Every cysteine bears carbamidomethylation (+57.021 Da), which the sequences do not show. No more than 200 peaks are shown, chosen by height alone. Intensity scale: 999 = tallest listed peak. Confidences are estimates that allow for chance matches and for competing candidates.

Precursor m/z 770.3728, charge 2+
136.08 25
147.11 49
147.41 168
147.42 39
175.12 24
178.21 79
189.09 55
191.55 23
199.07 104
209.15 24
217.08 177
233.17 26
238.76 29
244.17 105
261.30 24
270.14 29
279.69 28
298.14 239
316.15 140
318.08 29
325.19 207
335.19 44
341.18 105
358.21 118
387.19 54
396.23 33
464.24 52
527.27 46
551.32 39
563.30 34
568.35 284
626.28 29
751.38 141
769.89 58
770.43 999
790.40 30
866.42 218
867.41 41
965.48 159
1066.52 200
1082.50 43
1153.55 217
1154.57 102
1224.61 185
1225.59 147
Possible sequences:
1. DTVASTVN[Deamidated]STVESTK, high, 99%
Formula: C62H106N16O29
Calculated monoisotopic mass: 1538.7312 Da
Mass error: -0.1 ppm
Share of listed intensity explained: 41%
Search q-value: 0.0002
Source protein: Perilipin-4-like isoform X1 (LOC113502218, A0A7E5WFK9)
Protein positions: 167-181
Species: Trichoplusia ni
Observed mass: 1538.731 Da
Order not shown by the fragments: D1-T2, S9-T10, S13-T14
Assigned peaks:
  147.11 y1
  335.19 y3
  464.24 y4
  563.30 y5
  751.38 y7
  866.42 y8
  965.48 y9
  1066.52 y10
  1153.55 y11
  1224.61 y12
  217.08 b2
  316.15 b3
  387.19 b4
  199.07 b2-H2O
  298.14 b3-H2O
  189.09 a2

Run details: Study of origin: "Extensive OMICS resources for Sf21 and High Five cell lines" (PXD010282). The study covers Spodoptera frugiperda and Trichoplusia ni. Proteins were digested with trypsin. Charge deconvolution was applied to those fragments whose charge was readable.